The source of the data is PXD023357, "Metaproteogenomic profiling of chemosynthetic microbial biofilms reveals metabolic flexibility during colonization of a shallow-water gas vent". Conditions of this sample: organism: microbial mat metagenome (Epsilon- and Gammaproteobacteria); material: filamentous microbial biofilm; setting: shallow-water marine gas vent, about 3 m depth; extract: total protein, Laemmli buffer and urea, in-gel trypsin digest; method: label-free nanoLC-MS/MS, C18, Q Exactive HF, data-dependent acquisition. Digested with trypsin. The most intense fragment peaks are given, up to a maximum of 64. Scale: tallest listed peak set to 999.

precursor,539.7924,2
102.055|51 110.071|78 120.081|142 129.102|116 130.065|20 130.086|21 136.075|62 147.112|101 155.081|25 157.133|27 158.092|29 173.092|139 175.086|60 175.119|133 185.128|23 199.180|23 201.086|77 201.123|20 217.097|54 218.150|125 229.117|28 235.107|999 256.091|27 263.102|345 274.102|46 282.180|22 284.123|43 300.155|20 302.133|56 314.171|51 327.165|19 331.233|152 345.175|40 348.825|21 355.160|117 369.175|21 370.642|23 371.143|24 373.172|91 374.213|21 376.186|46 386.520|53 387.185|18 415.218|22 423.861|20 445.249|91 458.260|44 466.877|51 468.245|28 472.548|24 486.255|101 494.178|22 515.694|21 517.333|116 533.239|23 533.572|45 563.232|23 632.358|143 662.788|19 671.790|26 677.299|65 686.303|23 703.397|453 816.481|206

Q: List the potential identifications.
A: DFIADSVIAK
P(correct): 0.99

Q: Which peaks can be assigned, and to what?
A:
235.11 a2
703.40 y7
263.10 b2
816.48 y8
331.23 y3
632.36 y6
120.08 Imm-F
218.15 y2
517.33 y5
129.10 y1-H2O
147.11 y1
373.17 int ADSV
302.13 int DSV
376.19 b3
274.10 int ADS
284.12 int DSV-H2O
157.13 int IA-CO
256.09 int ADS-H2O
185.13 int IA
415.22 int DSVI
130.09 y1-NH3
300.16 int IAD
201.12 y2-NH3
387.19 int IADS

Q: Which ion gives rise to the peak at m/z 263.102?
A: The peak at m/z 263.102 is assigned to b2, which represents the first 2 residues (DF), charge 1+.

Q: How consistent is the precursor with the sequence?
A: Error -0.4 ppm vs. calculated m/z 539.7926.

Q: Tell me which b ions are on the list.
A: b2 and b3.